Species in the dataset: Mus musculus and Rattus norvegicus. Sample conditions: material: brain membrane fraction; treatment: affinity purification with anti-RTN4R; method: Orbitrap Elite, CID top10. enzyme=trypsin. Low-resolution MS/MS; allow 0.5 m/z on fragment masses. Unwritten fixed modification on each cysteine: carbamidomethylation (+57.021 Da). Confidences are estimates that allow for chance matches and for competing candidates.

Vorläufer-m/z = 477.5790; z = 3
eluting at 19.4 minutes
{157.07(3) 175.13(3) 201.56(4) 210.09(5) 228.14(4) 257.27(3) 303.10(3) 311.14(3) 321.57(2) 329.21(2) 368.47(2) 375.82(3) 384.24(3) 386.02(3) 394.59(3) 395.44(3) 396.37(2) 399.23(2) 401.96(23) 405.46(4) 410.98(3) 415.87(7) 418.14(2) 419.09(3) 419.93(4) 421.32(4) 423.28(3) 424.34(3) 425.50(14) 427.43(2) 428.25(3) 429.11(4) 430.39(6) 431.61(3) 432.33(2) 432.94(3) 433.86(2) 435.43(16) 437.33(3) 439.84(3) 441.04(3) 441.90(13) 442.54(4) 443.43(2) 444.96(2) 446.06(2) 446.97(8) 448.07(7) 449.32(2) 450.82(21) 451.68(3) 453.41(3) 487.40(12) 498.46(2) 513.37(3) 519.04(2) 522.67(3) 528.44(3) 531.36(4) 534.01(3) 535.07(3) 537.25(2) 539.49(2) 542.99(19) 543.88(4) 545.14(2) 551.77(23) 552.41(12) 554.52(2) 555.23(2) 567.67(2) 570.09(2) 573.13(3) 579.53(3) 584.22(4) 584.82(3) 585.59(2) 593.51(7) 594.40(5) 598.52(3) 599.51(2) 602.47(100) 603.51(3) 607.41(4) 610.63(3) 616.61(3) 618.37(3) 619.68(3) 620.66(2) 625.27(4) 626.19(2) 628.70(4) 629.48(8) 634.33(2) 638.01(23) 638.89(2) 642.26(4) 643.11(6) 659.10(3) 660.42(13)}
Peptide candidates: {"[Formyl]-QATENAKEEVKR": "highly likely"}
Mods: formylation on the N-terminus | Formula: C58H99N19O23 | Bonds covered: 7 of 11 | Precursor neutral mass: 1429.715 Da
What each peak is: 175.13 [y1], 531.36 [y4], 660.42 [y5], 487.40 [y8 2+], 551.77 [y9 2+], 602.47 [y10 2+], 638.01 [y11 2+], 228.14 [b2], 450.82 [b8 2+], 542.99 [y9-H2O 2+], 441.90 [b8-H2O 2+], 401.96 [y10 3+ or y3]